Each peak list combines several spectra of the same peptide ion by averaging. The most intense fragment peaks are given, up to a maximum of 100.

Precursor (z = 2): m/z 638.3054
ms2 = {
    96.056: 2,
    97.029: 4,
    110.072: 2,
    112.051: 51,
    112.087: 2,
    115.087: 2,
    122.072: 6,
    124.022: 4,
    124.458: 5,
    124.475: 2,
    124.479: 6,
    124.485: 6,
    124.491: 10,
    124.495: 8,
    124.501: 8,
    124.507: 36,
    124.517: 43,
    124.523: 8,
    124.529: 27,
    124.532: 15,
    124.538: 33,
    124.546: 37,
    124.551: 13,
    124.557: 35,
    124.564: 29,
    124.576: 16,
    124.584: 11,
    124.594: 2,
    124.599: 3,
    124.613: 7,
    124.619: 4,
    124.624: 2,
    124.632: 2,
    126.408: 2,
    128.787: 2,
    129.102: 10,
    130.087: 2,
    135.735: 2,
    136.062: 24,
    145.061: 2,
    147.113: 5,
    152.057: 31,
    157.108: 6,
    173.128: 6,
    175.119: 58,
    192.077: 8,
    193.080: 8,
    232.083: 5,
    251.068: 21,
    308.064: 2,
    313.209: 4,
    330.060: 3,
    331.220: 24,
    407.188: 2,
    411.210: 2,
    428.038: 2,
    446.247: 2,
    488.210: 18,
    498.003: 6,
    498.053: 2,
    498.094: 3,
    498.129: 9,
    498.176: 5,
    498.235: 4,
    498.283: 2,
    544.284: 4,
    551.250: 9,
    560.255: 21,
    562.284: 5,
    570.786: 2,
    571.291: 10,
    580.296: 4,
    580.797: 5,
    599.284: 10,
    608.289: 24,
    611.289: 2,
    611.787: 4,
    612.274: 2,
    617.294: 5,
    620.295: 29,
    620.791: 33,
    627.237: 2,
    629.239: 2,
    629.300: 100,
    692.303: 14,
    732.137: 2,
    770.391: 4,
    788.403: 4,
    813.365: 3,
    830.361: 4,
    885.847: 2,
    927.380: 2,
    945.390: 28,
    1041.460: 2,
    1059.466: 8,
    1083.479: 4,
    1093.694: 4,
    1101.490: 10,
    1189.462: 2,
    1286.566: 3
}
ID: RESDNVEDRR
Confidence: 0.99
Modifications: none
Formula: C48H82N20O21
Monoisotopic mass: 1274.5963 Da
Protein: Uncharacterized protein YpfJ (ypfJ, P64429)
Identified fragments:
mz,ion
112.09,imm. R-NH3
157.11,y1-H2O+
175.12,y1+
313.21,y2-H2O+
331.22,y2+
446.25,y3+
488.21,b4+
551.25,b9++
560.26,y9++
629.30,precursor-H2O++
770.39,y6-H2O+
788.40,y6+
830.36,b7+
927.38,b8-H2O+
945.39,b8+
1083.48,b9-H2O+
1101.49,b9+

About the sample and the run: The sample analysed here came from Escherichia coli. Fragmentation was done with HCD.